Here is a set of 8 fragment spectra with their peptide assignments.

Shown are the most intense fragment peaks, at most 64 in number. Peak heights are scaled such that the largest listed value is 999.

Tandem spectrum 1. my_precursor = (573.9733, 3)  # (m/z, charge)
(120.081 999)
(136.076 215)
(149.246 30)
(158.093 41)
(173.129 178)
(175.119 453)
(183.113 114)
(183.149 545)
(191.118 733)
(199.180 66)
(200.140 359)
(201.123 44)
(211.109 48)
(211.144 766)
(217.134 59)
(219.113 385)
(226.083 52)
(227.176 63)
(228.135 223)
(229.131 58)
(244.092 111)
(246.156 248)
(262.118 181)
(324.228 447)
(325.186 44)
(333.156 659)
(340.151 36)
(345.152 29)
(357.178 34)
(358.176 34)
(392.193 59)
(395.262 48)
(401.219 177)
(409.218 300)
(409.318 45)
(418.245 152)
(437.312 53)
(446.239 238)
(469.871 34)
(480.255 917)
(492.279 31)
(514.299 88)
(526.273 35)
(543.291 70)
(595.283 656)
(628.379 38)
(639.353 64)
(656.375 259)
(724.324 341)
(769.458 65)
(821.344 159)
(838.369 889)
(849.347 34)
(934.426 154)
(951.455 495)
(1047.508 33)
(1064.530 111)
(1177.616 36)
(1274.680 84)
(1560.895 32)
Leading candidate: AFNLPLILNEDAYAR (confidence 99%)
Fragment matches:
(120.081 999) <Imm-F>
(136.076 215) <Imm-Y>
(149.246 30) <unassigned>
(158.093 41) <y1-NH3>
(173.129 178) <unassigned>
(175.119 453) <y1>
(183.113 114) <unassigned>
(183.149 545) <int. LP-CO>
(191.118 733) <a2>
(199.180 66) <int. LI-CO>
(200.140 359) <int. NL-CO>
(201.123 44) <unassigned>
(211.109 48) <unassigned>
(211.144 766) <int. LP>
(217.134 59) <unassigned>
(219.113 385) <b2>
(226.083 52) <int. NE-H2O>
(227.176 63) <int. LI>
(228.135 223) <int. NL>
(229.131 58) <y2-NH3>
(244.092 111) <int. NE>
(246.156 248) <y2>
(262.118 181) <int. FN>
(324.228 447) <int. LPL>
(325.186 44) <int. NLP>
(333.156 659) <b3>
(340.151 36) <unassigned>
(345.152 29) <unassigned>
(357.178 34) <int. LNE>
(358.176 34) <unassigned>
(392.193 59) <y3-NH3>
(395.262 48) <unassigned>
(401.219 177) <unassigned>
(409.218 300) <y3>
(409.318 45) <unassigned>
(418.245 152) <a4>
(437.312 53) <int. LPLI>
(446.239 238) <b4>
(469.871 34) <unassigned>
(480.255 917) <y4>
(492.279 31) <unassigned>
(514.299 88) <unassigned>
(526.273 35) <unassigned>
(543.291 70) <b5>
(595.283 656) <y5>
(628.379 38) <a6>
(639.353 64) <b6-NH3>
(656.375 259) <b6>
(724.324 341) <y6>
(769.458 65) <b7>
(821.344 159) <y7-NH3>
(838.369 889) <y7>
(849.347 34) <unassigned>
(934.426 154) <y8-NH3>
(951.455 495) <y8>
(1047.508 33) <y9-NH3>
(1064.530 111) <y9>
(1177.616 36) <y10>
(1274.680 84) <y11>
(1560.895 32) <unassigned>

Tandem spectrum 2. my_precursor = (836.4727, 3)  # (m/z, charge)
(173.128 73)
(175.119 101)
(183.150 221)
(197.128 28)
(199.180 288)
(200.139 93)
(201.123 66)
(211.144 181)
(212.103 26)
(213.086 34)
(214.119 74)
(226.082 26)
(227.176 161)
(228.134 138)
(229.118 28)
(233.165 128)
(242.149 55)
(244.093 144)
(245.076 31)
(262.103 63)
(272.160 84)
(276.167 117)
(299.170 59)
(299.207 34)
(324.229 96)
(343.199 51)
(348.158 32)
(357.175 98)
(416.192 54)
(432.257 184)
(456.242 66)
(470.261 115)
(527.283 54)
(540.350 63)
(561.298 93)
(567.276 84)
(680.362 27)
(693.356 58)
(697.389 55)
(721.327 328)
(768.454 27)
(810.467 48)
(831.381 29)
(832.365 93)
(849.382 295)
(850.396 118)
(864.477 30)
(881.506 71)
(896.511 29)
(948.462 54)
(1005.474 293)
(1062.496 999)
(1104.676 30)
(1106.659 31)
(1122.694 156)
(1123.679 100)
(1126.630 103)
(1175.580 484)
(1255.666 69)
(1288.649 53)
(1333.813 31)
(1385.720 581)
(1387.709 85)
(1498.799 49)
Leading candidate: LLQDLNLAKLPIIGGVQC[Carbamidomethyl]EGVTR (confidence 99%)
Fragment matches:
(173.128 73) <int. VT-CO>
(175.119 101) <y1>
(183.150 221) <int. LP-CO>
(197.128 28) <unassigned>
(199.180 288) <a2>
(200.139 93) <int. AK>
(201.123 66) <int. VT>
(211.144 181) <int. LP>
(212.103 26) <unassigned>
(213.086 34) <unassigned>
(214.119 74) <int. GGV>
(226.082 26) <unassigned>
(227.176 161) <b2>
(228.134 138) <int. LN>
(229.118 28) <int. DL>
(233.165 128) <unassigned>
(242.149 55) <int. LQ>
(244.093 144) <int. QD>
(245.076 31) <unassigned>
(262.103 63) <unassigned>
(272.160 84) <unassigned>
(276.167 117) <y2>
(299.170 59) <int. NLA>
(299.207 34) <unassigned>
(324.229 96) <int. LPI>
(343.199 51) <unassigned>
(348.158 32) <unassigned>
(357.175 98) <int. LQD>
(416.192 54) <y7-H2O++>
(432.257 184) <y4>
(456.242 66) <int. DLNL>
(470.261 115) <b4>
(527.283 54) <unassigned>
(540.350 63) <unassigned>
(561.298 93) <y5>
(567.276 84) <unassigned>
(680.362 27) <b6-NH3>
(693.356 58) <y13++>
(697.389 55) <b6>
(721.327 328) <y6>
(768.454 27) <unassigned>
(810.467 48) <b7>
(831.381 29) <y7-H2O>
(832.365 93) <y7-NH3>
(849.382 295) <y7>
(850.396 118) <unassigned>
(864.477 30) <b8-NH3>
(881.506 71) <b8>
(896.511 29) <unassigned>
(948.462 54) <y8>
(1005.474 293) <y9>
(1062.496 999) <y10>
(1104.676 30) <b10-H2O>
(1106.659 31) <unassigned>
(1122.694 156) <b10>
(1123.679 100) <unassigned>
(1126.630 103) <unassigned>
(1175.580 484) <y11>
(1255.666 69) <unassigned>
(1288.649 53) <y12>
(1333.813 31) <unassigned>
(1385.720 581) <y13>
(1387.709 85) <unassigned>
(1498.799 49) <y14>

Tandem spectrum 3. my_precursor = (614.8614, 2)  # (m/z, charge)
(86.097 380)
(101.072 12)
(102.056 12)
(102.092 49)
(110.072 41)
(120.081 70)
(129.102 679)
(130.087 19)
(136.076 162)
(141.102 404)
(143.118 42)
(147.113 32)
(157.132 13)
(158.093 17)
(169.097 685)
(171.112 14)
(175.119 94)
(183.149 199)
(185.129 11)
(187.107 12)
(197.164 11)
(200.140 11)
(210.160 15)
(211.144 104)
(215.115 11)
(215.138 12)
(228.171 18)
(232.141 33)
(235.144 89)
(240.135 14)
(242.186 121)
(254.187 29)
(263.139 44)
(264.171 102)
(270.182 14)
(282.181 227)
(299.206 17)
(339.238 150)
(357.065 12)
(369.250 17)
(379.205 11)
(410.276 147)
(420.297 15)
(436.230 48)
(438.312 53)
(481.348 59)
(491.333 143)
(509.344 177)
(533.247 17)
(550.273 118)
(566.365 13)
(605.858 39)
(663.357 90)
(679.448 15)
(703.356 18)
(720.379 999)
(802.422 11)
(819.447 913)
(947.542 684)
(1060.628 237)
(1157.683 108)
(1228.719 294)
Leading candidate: APIKVGINGFGR (confidence 99%)
Fragment matches:
(86.097 380) <Imm-L/I>
(101.072 12) <unassigned>
(102.056 12) <unassigned>
(102.092 49) <unassigned>
(110.072 41) <unassigned>
(120.081 70) <Imm-F>
(129.102 679) <unassigned>
(130.087 19) <unassigned>
(136.076 162) <unassigned>
(141.102 404) <a2>
(143.118 42) <int. GI-CO>
(147.113 32) <unassigned>
(157.132 13) <unassigned>
(158.093 17) <y1-NH3>
(169.097 685) <b2>
(171.112 14) <int. GI>
(175.119 94) <y1>
(183.149 199) <int. PI-CO>
(185.129 11) <unassigned>
(187.107 12) <unassigned>
(197.164 11) <unassigned>
(200.140 11) <unassigned>
(210.160 15) <unassigned>
(211.144 104) <int. PI>
(215.115 11) <y2-NH3>
(215.138 12) <unassigned>
(228.171 18) <int. KV>
(232.141 33) <y2>
(235.144 89) <unassigned>
(240.135 14) <unassigned>
(242.186 121) <int. IK>
(254.187 29) <a3>
(263.139 44) <unassigned>
(264.171 102) <b3-H2O>
(270.182 14) <int. VGI>
(282.181 227) <b3>
(299.206 17) <unassigned>
(339.238 150) <int. PIK>
(357.065 12) <unassigned>
(369.250 17) <unassigned>
(379.205 11) <y3>
(410.276 147) <b4>
(420.297 15) <unassigned>
(436.230 48) <y4>
(438.312 53) <unassigned>
(481.348 59) <a5>
(491.333 143) <b5-H2O>
(509.344 177) <b5>
(533.247 17) <y5-NH3>
(550.273 118) <y5>
(566.365 13) <b6>
(605.858 39) <parent-H2O++>
(663.357 90) <y6>
(679.448 15) <b7>
(703.356 18) <y7-NH3>
(720.379 999) <y7>
(802.422 11) <y8-NH3>
(819.447 913) <y8>
(947.542 684) <y9>
(1060.628 237) <y10>
(1157.683 108) <y11>
(1228.719 294) <parent>

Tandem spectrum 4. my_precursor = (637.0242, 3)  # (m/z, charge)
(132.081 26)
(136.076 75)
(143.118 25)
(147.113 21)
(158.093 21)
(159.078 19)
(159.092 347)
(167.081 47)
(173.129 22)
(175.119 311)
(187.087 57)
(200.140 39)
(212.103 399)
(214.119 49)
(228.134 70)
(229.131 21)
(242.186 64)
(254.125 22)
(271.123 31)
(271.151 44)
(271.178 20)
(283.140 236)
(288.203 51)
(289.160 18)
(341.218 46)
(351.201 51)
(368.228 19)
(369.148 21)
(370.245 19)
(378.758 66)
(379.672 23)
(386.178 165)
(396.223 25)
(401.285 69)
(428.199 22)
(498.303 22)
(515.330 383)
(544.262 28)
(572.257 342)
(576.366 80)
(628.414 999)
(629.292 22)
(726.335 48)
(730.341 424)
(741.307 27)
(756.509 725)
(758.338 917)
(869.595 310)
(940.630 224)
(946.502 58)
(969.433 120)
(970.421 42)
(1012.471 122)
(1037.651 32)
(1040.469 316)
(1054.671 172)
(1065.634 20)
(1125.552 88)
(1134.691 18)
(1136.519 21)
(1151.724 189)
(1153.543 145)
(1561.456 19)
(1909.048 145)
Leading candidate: NRDWWPNALKLNILR (confidence 99%)
Fragment matches:
(132.081 26) <unassigned>
(136.076 75) <unassigned>
(143.118 25) <unassigned>
(147.113 21) <unassigned>
(158.093 21) <y1-NH3>
(159.078 19) <unassigned>
(159.092 347) <Imm-W>
(167.081 47) <unassigned>
(173.129 22) <unassigned>
(175.119 311) <y1>
(187.087 57) <unassigned>
(200.140 39) <int. LN-CO>
(212.103 399) <int. PN>
(214.119 49) <unassigned>
(228.134 70) <int. LN>
(229.131 21) <unassigned>
(242.186 64) <int. LK>
(254.125 22) <b2-NH3>
(271.123 31) <unassigned>
(271.151 44) <b2>
(271.178 20) <y2-NH3>
(283.140 236) <int. PNA>
(288.203 51) <y2>
(289.160 18) <unassigned>
(341.218 46) <int. LNI>
(351.201 51) <unassigned>
(368.228 19) <unassigned>
(369.148 21) <b3-NH3>
(370.245 19) <y6-NH3++>
(378.758 66) <y6++>
(379.672 23) <b5++>
(386.178 165) <b3>
(396.223 25) <int. PNAL>
(401.285 69) <y3>
(428.199 22) <b6++>
(498.303 22) <y4-NH3>
(515.330 383) <y4>
(544.262 28) <a4>
(572.257 342) <b4>
(576.366 80) <y10++>
(628.414 999) <y5>
(629.292 22) <unassigned>
(726.335 48) <unassigned>
(730.341 424) <a5>
(741.307 27) <b5-NH3>
(756.509 725) <y6>
(758.338 917) <b5>
(869.595 310) <y7>
(940.630 224) <y8>
(946.502 58) <unassigned>
(969.433 120) <b7>
(970.421 42) <unassigned>
(1012.471 122) <a8>
(1037.651 32) <y9-NH3>
(1040.469 316) <b8>
(1054.671 172) <y9>
(1065.634 20) <unassigned>
(1125.552 88) <a9>
(1134.691 18) <y10-NH3>
(1136.519 21) <b9-NH3>
(1151.724 189) <y10>
(1153.543 145) <b9>
(1561.456 19) <unassigned>
(1909.048 145) <parent>

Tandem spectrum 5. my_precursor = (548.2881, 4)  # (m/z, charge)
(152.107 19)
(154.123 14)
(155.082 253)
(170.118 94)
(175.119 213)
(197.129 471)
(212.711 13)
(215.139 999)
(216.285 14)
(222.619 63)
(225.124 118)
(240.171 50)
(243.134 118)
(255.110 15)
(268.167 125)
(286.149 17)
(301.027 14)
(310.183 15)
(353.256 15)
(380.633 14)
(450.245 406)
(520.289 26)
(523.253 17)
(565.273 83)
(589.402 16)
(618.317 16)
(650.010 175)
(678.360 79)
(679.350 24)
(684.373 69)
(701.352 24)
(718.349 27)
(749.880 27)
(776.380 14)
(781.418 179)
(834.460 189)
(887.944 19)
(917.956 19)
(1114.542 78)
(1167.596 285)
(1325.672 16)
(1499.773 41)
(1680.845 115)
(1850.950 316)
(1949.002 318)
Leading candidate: ELPGLLERDFADRIDFQR (confidence 99%)
Fragment matches:
(152.107 19) <unassigned>
(154.123 14) <unassigned>
(155.082 253) <int. PG>
(170.118 94) <unassigned>
(175.119 213) <y1>
(197.129 471) <unassigned>
(212.711 13) <unassigned>
(215.139 999) <a2>
(216.285 14) <unassigned>
(222.619 63) <unassigned>
(225.124 118) <b2-H2O>
(240.171 50) <unassigned>
(243.134 118) <b2>
(255.110 15) <unassigned>
(268.167 125) <int. LPG>
(286.149 17) <y2-NH3>
(301.027 14) <unassigned>
(310.183 15) <unassigned>
(353.256 15) <unassigned>
(380.633 14) <unassigned>
(450.245 406) <y3>
(520.289 26) <unassigned>
(523.253 17) <y12+++>
(565.273 83) <y4>
(589.402 16) <unassigned>
(618.317 16) <unassigned>
(650.010 175) <y16+++>
(678.360 79) <y5>
(679.350 24) <unassigned>
(684.373 69) <unassigned>
(701.352 24) <unassigned>
(718.349 27) <unassigned>
(749.880 27) <unassigned>
(776.380 14) <unassigned>
(781.418 179) <unassigned>
(834.460 189) <y6>
(887.944 19) <unassigned>
(917.956 19) <unassigned>
(1114.542 78) <unassigned>
(1167.596 285) <y9>
(1325.672 16) <unassigned>
(1499.773 41) <unassigned>
(1680.845 115) <y13>
(1850.950 316) <y15>
(1949.002 318) <unassigned>

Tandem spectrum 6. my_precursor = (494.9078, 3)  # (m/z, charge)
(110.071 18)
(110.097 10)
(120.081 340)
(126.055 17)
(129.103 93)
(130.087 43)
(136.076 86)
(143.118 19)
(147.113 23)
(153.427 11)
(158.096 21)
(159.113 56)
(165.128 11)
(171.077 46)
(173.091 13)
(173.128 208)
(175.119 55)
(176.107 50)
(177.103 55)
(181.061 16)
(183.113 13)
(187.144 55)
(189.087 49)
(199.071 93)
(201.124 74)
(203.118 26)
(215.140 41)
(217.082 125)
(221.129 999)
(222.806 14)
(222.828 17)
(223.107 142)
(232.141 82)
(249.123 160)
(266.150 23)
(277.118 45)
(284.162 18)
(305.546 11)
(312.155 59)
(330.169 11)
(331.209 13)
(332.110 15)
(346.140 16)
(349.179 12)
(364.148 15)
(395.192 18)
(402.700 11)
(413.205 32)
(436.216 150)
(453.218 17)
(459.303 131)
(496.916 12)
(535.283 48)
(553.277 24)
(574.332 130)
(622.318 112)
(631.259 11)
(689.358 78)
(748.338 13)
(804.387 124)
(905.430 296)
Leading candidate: TFESITDDDGRVK (confidence 99%)
Fragment matches:
(110.071 18) <unassigned>
(110.097 10) <unassigned>
(120.081 340) <Imm-F>
(126.055 17) <unassigned>
(129.103 93) <y1-H2O>
(130.087 43) <y1-NH3>
(136.076 86) <unassigned>
(143.118 19) <unassigned>
(147.113 23) <y1>
(153.427 11) <unassigned>
(158.096 21) <unassigned>
(159.113 56) <unassigned>
(165.128 11) <unassigned>
(171.077 46) <unassigned>
(173.091 13) <unassigned>
(173.128 208) <int. SI-CO>
(175.119 55) <unassigned>
(176.107 50) <unassigned>
(177.103 55) <unassigned>
(181.061 16) <unassigned>
(183.113 13) <int. SI-H2O>
(187.144 55) <int. IT-CO>
(189.087 49) <int. ES-CO>
(199.071 93) <int. ES-H2O>
(201.124 74) <int. SI>
(203.118 26) <unassigned>
(215.140 41) <int. IT>
(217.082 125) <int. ES>
(221.129 999) <a2>
(222.806 14) <unassigned>
(222.828 17) <unassigned>
(223.107 142) <unassigned>
(232.141 82) <unassigned>
(249.123 160) <b2>
(266.150 23) <unassigned>
(277.118 45) <int. FE>
(284.162 18) <unassigned>
(305.546 11) <unassigned>
(312.155 59) <int. ESI-H2O>
(330.169 11) <int. ESI>
(331.209 13) <unassigned>
(332.110 15) <int. TDD>
(346.140 16) <int. FES-H2O>
(349.179 12) <unassigned>
(364.148 15) <int. FES>
(395.192 18) <unassigned>
(402.700 11) <y7++>
(413.205 32) <unassigned>
(436.216 150) <unassigned>
(453.218 17) <y8++>
(459.303 131) <y4>
(496.916 12) <unassigned>
(535.283 48) <unassigned>
(553.277 24) <y10++>
(574.332 130) <y5>
(622.318 112) <unassigned>
(631.259 11) <unassigned>
(689.358 78) <y6>
(748.338 13) <unassigned>
(804.387 124) <y7>
(905.430 296) <y8>

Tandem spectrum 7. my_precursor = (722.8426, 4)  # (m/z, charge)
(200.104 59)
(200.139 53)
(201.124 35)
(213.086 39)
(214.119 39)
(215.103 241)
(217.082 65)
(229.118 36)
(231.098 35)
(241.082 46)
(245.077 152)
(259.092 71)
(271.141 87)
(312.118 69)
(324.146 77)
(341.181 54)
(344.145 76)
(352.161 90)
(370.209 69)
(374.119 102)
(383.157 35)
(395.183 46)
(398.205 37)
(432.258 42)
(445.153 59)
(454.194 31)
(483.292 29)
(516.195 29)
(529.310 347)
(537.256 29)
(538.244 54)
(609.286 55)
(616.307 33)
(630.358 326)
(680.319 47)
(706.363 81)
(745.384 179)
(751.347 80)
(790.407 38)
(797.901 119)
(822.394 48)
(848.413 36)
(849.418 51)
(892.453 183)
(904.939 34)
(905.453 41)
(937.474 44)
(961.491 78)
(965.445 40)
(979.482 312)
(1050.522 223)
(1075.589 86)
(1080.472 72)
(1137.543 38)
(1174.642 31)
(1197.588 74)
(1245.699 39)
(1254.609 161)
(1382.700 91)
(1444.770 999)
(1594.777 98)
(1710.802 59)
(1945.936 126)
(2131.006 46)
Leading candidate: VDEEAAAAWHVDPDKGFASFDTPASVR (confidence 99%)
Fragment matches:
(200.104 59) <unassigned>
(200.139 53) <unassigned>
(201.124 35) <unassigned>
(213.086 39) <int. DP>
(214.119 39) <int. AAA>
(215.103 241) <b2>
(217.082 65) <int. DT>
(229.118 36) <unassigned>
(231.098 35) <int. EE-CO>
(241.082 46) <int. EE-H2O>
(245.077 152) <int. DE>
(259.092 71) <int. EE>
(271.141 87) <unassigned>
(312.118 69) <unassigned>
(324.146 77) <int. WH>
(341.181 54) <int. PDK>
(344.145 76) <b3>
(352.161 90) <int. HVD>
(370.209 69) <unassigned>
(374.119 102) <int. DEE>
(383.157 35) <unassigned>
(395.183 46) <int. AWH>
(398.205 37) <int. PDKG>
(432.258 42) <y4>
(445.153 59) <int. DEEA>
(454.194 31) <unassigned>
(483.292 29) <unassigned>
(516.195 29) <unassigned>
(529.310 347) <y5>
(537.256 29) <unassigned>
(538.244 54) <int. WHVD>
(609.286 55) <unassigned>
(616.307 33) <int. PDKGFA>
(630.358 326) <y6>
(680.319 47) <unassigned>
(706.363 81) <unassigned>
(745.384 179) <y7>
(751.347 80) <unassigned>
(790.407 38) <unassigned>
(797.901 119) <y15++>
(822.394 48) <unassigned>
(848.413 36) <unassigned>
(849.418 51) <unassigned>
(892.453 183) <y8>
(904.939 34) <y17++>
(905.453 41) <unassigned>
(937.474 44) <unassigned>
(961.491 78) <unassigned>
(965.445 40) <unassigned>
(979.482 312) <y9>
(1050.522 223) <y10>
(1075.589 86) <unassigned>
(1080.472 72) <b10>
(1137.543 38) <y21++>
(1174.642 31) <unassigned>
(1197.588 74) <y11>
(1245.699 39) <unassigned>
(1254.609 161) <y12>
(1382.700 91) <y13>
(1444.770 999) <unassigned>
(1594.777 98) <y15>
(1710.802 59) <unassigned>
(1945.936 126) <y18>
(2131.006 46) <unassigned>

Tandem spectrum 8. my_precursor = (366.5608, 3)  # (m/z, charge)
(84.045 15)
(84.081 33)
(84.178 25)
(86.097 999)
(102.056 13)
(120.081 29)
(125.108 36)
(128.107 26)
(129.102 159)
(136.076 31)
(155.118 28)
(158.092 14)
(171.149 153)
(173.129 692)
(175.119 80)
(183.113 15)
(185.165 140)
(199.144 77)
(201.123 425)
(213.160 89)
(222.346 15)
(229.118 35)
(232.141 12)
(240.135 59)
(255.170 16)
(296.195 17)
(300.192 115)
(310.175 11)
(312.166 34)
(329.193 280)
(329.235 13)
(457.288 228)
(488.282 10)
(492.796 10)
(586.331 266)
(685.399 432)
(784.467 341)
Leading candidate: LSIVVEKPGR (confidence 99%)
Fragment matches:
(84.045 15) <Imm-E-H2O>
(84.081 33) <Imm-K-NH3>
(84.178 25) <unassigned>
(86.097 999) <Imm-L/I>
(102.056 13) <Imm-E>
(120.081 29) <unassigned>
(125.108 36) <unassigned>
(128.107 26) <unassigned>
(129.102 159) <unassigned>
(136.076 31) <unassigned>
(155.118 28) <unassigned>
(158.092 14) <y1-NH3>
(171.149 153) <int. VV-CO>
(173.129 692) <a2>
(175.119 80) <y1>
(183.113 15) <b2-H2O>
(185.165 140) <int. IV-CO>
(199.144 77) <int. VV>
(201.123 425) <b2>
(213.160 89) <int. IV>
(222.346 15) <unassigned>
(229.118 35) <int. VE>
(232.141 12) <y2>
(240.135 59) <unassigned>
(255.170 16) <unassigned>
(296.195 17) <b3-H2O>
(300.192 115) <int. SIV>
(310.175 11) <unassigned>
(312.166 34) <y3-NH3>
(329.193 280) <y3>
(329.235 13) <unassigned>
(457.288 228) <y4>
(488.282 10) <unassigned>
(492.796 10) <y9++>
(586.331 266) <y5>
(685.399 432) <y6>
(784.467 341) <y7>

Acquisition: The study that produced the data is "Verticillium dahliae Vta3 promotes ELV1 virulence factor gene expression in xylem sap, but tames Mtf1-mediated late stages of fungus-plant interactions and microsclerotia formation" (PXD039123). The biological material was derived from Verticillium dahliae JR2. Mycelium grown 5 days in potato dextrose medium; protein extraction, GFP-Trap agarose pull-down, chloroform-methanol extraction, trypsin digest with RapiGest, StageTip cleanup; nanoLC-MS/MS on Q Exactive HF (HCD), MaxQuant/Perseus label-free analysis. Cleavage enzyme: trypsin. Data were collected on Q Exactive HF. The software merged each recognised isotope cluster into one peak at charge 1.